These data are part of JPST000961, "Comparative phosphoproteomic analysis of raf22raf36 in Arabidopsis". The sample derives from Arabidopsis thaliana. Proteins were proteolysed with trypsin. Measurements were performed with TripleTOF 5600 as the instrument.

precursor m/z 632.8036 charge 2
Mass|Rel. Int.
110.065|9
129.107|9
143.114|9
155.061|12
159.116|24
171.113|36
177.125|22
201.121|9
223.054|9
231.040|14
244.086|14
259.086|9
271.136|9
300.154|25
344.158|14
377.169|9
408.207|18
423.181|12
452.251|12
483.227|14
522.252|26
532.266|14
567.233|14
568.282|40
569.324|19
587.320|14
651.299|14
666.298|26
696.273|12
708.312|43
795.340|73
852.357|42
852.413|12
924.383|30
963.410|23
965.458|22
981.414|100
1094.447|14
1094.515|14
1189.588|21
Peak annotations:
* 696.273 = y3+
* 795.340 = y4+
* 924.383 = y5+
* 981.414 = y6+
* 171.113 = b2+
* 569.324 = b6+
* 452.251 = b5-H2O+
* 143.114 = a2+
* 300.154 = IGE internal
Candidate sequences:
#1 GLIGEVIC(gsh)R 85%
Modified residues: glutathionylation on C8
Chemical formula: C51H89N15O18S2
Matched intensity: 37%
Backbone bonds with an ion: 5 of 8
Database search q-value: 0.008
Source protein: Nucleoside diphosphate kinase 1 (NDK1, P39207)
Protein's organism: Arabidopsis thaliana
Stretches of unproven order: G1-L2, I7-R9